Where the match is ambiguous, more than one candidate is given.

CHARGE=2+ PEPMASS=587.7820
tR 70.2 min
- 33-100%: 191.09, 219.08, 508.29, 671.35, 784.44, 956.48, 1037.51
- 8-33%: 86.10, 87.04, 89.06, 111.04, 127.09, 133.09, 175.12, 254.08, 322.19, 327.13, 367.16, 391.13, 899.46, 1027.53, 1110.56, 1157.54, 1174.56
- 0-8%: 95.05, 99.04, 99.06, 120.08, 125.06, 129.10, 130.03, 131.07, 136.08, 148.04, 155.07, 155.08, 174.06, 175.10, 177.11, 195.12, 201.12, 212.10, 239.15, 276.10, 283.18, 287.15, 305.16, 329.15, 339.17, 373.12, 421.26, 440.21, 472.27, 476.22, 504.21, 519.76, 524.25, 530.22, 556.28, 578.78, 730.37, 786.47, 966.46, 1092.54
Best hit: M(+15.99)AGDIYSVFR [almost certain, 99%]
Modified residues: oxidation on M1; Molecular formula: C52H79N13O16S; Intensity explained: 66%; Cleavages seen: 9 of 9; Protein: Perilipin-2 (PLIN2, Q99541); Species: Homo sapiens; Precursor neutral mass: 1173.549 Da
Peaks accounted for: imm(L/I) at 86.10; imm(F) at 120.08; imm(Y) at 136.08; b2-64 at 155.08; y1 at 175.12; a2 at 191.09; b3-64 at 212.10; b2 at 219.08; b3 at 276.10; y2-17 at 305.16; y2 at 322.19; b4-64 at 327.13; b4-18 at 373.12; b4 at 391.13; y3 at 421.26; b5-64 at 440.21; a5 at 476.22; b5 at 504.21; y4 at 508.29; parent-18^2 at 578.78; y5 at 671.35; y6 at 784.44; y7 at 899.46; y8 at 956.48; y9 at 1027.53; parent at 1174.56

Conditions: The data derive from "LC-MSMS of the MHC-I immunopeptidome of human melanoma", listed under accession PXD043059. Material from Homo sapiens was analysed. Sample conditions: extract: MHC class I immunoprecipitated peptides. These are peptides measured without any protease digest. The instrument in this experiment was orbitrap.